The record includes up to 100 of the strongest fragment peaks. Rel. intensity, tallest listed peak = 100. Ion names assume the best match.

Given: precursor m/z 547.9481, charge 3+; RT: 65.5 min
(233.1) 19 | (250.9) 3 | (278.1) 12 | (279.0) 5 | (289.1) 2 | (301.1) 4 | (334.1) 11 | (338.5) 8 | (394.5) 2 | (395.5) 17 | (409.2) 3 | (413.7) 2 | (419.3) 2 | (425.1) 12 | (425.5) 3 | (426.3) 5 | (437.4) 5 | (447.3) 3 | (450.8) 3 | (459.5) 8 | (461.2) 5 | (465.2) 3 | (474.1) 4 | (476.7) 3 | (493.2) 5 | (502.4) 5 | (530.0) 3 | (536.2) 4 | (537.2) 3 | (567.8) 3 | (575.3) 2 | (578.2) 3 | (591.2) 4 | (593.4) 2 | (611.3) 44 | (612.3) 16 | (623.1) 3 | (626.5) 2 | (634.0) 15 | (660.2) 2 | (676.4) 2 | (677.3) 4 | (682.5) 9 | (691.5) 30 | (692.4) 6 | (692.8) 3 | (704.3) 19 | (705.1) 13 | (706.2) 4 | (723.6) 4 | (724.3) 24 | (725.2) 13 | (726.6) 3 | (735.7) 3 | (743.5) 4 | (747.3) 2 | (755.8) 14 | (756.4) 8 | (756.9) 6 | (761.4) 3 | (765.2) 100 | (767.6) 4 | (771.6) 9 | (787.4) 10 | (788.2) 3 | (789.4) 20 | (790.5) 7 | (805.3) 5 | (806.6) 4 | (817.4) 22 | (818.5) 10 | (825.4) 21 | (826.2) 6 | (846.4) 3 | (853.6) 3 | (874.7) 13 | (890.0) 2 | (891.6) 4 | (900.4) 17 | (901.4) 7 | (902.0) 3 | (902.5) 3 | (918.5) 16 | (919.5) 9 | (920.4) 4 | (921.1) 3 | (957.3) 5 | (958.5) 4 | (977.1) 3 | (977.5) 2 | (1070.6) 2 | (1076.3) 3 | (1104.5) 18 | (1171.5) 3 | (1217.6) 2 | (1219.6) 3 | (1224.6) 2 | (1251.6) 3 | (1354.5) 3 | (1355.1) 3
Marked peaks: [(278.1, "y2"), (425.1, "y3"), (611.3, "y5"), (724.3, "y6"), (825.4, "y7"), (634.0, "y11 2+"), (691.5, "y12 2+"), (765.2, "y13 2+"), (704.3, "b6"), (817.4, "b7"), (918.5, "b8"), (459.5, "b8 2+"), (1217.6, "b11"), (682.5, "y12-H2O 2+"), (900.4, "b8-H2O"), (1070.6, "b10-H2O"), (233.1, "a2"), (612.3, "y5 isotope"), (725.2, "y6 isotope"), (818.5, "b7 isotope"), (826.2, "y7 isotope"), (919.5, "b8 isotope")]
Call: IFDRDGLTLGEFMK (high)
Modifications: none
Chemical formula: C74H116N18O22S
Monoisotopic mass: 1640.8232 Da
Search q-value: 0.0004
Neutral mass: 1640.822 Da

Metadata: The material is from Arabidopsis thaliana. The sample: genotype: DCS6 overexpression (YFP tag); treatment: immunoprecipitation bait DCS6 (YFP tag). Protease: trypsin. Spectra from Orbitrap Fusion, fragmentation method HCD. Expect fragment mass errors of up to 0.5 m/z.